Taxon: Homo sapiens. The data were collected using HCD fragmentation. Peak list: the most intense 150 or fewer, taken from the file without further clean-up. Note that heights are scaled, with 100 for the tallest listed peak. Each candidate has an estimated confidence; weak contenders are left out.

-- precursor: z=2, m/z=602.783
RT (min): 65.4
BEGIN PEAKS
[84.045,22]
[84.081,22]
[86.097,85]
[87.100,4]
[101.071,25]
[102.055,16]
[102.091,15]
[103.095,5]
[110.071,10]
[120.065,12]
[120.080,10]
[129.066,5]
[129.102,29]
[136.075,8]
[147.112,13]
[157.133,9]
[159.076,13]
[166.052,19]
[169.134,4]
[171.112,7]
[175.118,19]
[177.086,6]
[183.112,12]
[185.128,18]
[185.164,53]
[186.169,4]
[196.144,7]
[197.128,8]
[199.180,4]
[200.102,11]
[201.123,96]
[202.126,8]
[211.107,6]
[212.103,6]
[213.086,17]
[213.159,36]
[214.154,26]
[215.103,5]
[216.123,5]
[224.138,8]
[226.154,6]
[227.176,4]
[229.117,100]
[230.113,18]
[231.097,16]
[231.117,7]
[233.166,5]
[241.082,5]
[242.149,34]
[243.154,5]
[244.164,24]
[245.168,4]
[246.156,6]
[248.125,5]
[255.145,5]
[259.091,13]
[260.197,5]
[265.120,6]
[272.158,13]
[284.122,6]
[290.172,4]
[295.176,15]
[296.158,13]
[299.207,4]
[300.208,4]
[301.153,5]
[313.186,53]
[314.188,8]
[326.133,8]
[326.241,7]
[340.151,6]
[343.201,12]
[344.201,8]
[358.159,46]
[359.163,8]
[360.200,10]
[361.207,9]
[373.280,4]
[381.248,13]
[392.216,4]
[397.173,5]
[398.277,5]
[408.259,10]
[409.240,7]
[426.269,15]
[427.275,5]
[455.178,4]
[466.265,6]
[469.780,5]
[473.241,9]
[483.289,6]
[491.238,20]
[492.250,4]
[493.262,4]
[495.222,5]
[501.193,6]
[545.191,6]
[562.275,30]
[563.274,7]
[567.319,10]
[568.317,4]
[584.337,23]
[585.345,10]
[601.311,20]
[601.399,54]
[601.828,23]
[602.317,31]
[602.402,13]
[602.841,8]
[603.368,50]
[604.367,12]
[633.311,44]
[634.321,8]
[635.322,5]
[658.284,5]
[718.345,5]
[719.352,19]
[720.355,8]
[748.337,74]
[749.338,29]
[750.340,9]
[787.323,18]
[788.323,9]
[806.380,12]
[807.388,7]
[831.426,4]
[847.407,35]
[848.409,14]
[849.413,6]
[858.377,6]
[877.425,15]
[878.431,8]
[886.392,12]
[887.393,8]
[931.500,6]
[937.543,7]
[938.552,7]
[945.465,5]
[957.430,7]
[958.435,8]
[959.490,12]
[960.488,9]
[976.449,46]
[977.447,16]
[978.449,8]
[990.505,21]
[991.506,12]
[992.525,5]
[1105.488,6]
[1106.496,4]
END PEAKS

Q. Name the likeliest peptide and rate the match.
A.
1. VEEVDAAMNAR, almost certain

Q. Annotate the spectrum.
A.
mz,ion
229.117,b2
201.123,a2
748.337,y7
976.449,y9
358.159,b3
633.311,y6
847.407,y8
562.275,y5
749.338,y7 M+1
84.045,immonium E-H2O
491.238,y4
175.118,y1
977.447,y9 M+1
102.055,immonium E
848.409,y8 M+1
360.200,y3
750.340,y7 M+2
958.435,y9-H2O
978.449,y9 M+2
359.163,b3 M+1
202.126,a2 M+1
563.274,y5 M+1
340.151,b3-H2O
211.107,b2-H2O
1105.488,y10
849.413,y8 M+2
246.156,y2
1106.496,y10 M+1

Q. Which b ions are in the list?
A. b2 and b3.